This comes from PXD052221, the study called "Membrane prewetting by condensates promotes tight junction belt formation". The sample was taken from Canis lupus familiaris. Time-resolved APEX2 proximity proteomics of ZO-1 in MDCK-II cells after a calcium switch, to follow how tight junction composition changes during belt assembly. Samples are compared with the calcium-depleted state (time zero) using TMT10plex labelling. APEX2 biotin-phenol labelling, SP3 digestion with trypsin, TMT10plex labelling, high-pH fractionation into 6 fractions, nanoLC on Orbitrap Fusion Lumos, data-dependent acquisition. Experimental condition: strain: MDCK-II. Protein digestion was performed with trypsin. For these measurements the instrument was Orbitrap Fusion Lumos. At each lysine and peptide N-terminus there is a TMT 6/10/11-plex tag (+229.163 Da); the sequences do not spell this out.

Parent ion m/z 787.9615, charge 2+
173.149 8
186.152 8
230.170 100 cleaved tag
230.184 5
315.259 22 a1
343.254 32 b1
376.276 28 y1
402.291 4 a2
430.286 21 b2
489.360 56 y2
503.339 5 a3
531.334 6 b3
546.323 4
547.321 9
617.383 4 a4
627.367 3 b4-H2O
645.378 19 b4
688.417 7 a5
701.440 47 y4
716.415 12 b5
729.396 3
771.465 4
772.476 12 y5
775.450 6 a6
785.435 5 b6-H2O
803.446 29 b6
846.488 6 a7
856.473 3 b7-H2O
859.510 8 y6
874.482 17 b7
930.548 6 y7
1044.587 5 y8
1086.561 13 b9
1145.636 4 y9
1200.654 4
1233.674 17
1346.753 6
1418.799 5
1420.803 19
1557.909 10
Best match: LSTNASAPDLK
P(correct): 0.99
Next best: none found
Formula: C63[13C]8H121N15[15N]2O22; Calculated monoisotopic mass: 1573.9081 Da; Mass error: +0.2 ppm; Matched intensity: 83%; Protein match: Microtubule-associated protein (MAP4, A0A8C0P3H4); Residues: 2135-2145; Protein's organism: Canis lupus; Observed mass: 1573.908 Da